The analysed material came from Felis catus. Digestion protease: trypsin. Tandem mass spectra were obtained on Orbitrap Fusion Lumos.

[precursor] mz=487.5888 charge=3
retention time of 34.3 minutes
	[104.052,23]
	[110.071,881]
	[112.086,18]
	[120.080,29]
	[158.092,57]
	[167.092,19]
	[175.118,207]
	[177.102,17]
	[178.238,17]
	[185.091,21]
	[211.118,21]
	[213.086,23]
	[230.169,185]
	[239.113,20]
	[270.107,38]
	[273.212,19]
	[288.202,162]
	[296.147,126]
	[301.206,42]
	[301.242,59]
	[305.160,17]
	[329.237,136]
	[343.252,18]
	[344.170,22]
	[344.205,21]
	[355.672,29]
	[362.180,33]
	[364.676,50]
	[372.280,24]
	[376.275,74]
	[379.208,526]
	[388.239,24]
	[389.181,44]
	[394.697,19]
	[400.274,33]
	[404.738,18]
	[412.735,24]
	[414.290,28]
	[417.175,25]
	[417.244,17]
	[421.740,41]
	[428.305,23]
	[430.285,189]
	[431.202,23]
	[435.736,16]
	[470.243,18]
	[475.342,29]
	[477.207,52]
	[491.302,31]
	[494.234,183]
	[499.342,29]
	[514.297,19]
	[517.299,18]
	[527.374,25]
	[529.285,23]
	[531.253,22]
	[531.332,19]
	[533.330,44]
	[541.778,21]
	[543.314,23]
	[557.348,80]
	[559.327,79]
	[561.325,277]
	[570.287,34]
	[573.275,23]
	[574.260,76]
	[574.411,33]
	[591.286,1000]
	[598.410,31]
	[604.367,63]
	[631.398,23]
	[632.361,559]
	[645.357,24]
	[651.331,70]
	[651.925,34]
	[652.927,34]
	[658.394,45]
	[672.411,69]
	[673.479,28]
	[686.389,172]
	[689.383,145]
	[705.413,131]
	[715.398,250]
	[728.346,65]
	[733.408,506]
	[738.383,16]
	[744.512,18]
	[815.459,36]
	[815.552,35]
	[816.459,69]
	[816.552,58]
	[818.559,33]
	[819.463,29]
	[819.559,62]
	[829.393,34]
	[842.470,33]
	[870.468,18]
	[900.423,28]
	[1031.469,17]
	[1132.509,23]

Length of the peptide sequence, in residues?
11 residues.

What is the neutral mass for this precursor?
In daltons, 1459.745, from (m/z − 1.00728) × 3.

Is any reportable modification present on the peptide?
Yes - a TMT 6/10/11-plex tag on the N-terminus.

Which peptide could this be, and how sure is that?
(+229.16)-VTMATHPDGFR 99%

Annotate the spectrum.
| m/z | ion |
|---|---|
| 104.052 | imm(M) |
| 110.071 | imm(H) |
| 112.086 | imm(R-NH3) |
| 120.080 | imm(F) |
| 158.092 | y1-NH3 |
| 175.118 | y1 |
| 185.091 | internal-PD-CO |
| 211.118 | internal-TH-CO |
| 213.086 | internal-PD |
| 230.169 | intact tag |
| 239.113 | internal-TH |
| 270.107 | internal-PDG |
| 296.147 | y5²⁺ |
| 301.242 | a1 |
| 305.160 | y2-NH3 |
| 329.237 | b1 |
| 355.672 | y6-H2O²⁺ |
| 362.180 | y3-NH3 |
| 364.676 | y6²⁺ |
| 379.208 | y3 |
| 417.175 | internal-PDGF |
| 430.285 | b2 |
| 435.736 | b6²⁺ |
| 477.207 | y4-NH3 |
| 494.234 | y4 |
| 533.330 | a3 |
| 541.778 | b8²⁺ |
| 543.314 | b3-H2O |
| 561.325 | b3 |
| 570.287 | b9²⁺ |
| 573.275 | y5-H2O |
| 574.260 | y5-NH3 |
| 591.286 | y5 |
| 604.367 | a4 |
| 632.361 | b4 |
| 705.413 | a5 |
| 715.398 | b5-H2O |
| 728.346 | y6 |
| 733.408 | b5 |
| 829.393 | y7 |
| 842.470 | a6 |
| 870.468 | b6 |
| 900.423 | y8 |
| 1031.469 | y9 |
| 1132.509 | y10 |

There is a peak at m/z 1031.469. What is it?
m/z 1031.469, ion y9, the last 9 residues (MATHPDGFR), charge 1+.